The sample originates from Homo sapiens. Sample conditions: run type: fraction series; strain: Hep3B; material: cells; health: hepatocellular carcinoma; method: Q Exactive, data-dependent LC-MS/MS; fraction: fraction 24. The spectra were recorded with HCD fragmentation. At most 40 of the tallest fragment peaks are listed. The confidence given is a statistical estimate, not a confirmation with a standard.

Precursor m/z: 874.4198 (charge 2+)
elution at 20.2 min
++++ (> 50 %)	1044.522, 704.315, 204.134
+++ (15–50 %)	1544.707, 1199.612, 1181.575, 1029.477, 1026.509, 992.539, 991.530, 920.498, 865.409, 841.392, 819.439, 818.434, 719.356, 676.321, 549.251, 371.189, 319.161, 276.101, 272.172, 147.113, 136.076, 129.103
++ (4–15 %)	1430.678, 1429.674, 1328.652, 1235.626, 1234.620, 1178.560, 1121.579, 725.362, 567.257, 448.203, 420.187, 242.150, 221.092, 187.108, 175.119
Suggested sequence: YGAQFHPEVGLTEN(+0.98)GK (very high)
Mods: deamidation on N14; Calculated mass: 1746.8213 Da; Share of listed intensity explained: 71%; From protein: GMP synthase [glutamine-hydrolyzing] (GMPS, P49915); Residues: 185-200; Protein's organism: Homo sapiens; Order taken from the database: Y1-G2, A3-Q4, P7-V9, G10-L11
Marked peaks:
m/z 1044.522: y10
m/z 704.315: b6
m/z 204.134: y2
m/z 319.161: y3
m/z 676.321: a6
m/z 136.076: immonium Y
m/z 1181.575: y11
m/z 549.251: y5
m/z 129.103: y1-H2O
m/z 1544.707: b14
m/z 865.409: prec-H2O++
m/z 719.356: y7
m/z 1029.477: b9
m/z 147.113: y1
m/z 1026.509: y10-H2O
m/z 1430.678: b13 M+1
m/z 448.203: y4
m/z 567.257: b5
m/z 420.187: b4
m/z 1328.652: y12
m/z 221.092: b2
m/z 1429.674: b13
m/z 187.108: y2-NH3